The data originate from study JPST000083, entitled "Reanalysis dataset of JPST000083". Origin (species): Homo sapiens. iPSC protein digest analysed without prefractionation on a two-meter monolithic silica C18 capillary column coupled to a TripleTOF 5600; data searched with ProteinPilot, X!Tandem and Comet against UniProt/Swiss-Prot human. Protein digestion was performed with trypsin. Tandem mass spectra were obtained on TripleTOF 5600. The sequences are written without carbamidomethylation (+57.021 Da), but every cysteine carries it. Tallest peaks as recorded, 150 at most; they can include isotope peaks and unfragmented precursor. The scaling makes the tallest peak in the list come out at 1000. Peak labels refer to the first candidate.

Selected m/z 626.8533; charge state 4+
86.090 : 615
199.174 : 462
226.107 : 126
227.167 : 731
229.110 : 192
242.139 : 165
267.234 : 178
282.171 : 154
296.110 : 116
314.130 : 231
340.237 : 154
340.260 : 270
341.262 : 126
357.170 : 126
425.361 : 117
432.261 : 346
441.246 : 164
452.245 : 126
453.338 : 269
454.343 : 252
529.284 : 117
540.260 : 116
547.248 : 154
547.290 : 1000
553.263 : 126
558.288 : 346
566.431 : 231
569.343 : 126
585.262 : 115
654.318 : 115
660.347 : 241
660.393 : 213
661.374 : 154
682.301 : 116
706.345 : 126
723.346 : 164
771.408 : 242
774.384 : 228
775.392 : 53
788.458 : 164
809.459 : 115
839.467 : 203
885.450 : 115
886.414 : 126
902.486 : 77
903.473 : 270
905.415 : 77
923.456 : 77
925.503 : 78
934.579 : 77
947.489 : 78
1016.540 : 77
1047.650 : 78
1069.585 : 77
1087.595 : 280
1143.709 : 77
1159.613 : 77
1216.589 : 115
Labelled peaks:
340.260 → b3
341.262 → b3 isotope
432.261 → y4
453.338 → b4
529.284 → y5-H2O
547.290 → y5
566.431 → b5
771.408 → y7-NH3
885.450 → y8-H2O
886.414 → y8-NH3
903.473 → y8
1016.540 → y9
1047.650 → b10
1069.585 → y10-H2O
1087.595 → y10
First choice: LLLLIPTDPAIQEALDQLDSLGR
Estimated confidence: 0.90
Modified residues: none
Chemical formula: C112H190N28O36
Monoisotopic mass: 2503.3898 Da
Precursor error: -2.3 ppm
Intensity explained: 33%
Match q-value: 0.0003
Species: Homo sapiens
Observed mass: 2503.384 Da
Residues the ladder does not order: P6-A10, I11-E13, D16-L18, S20-R23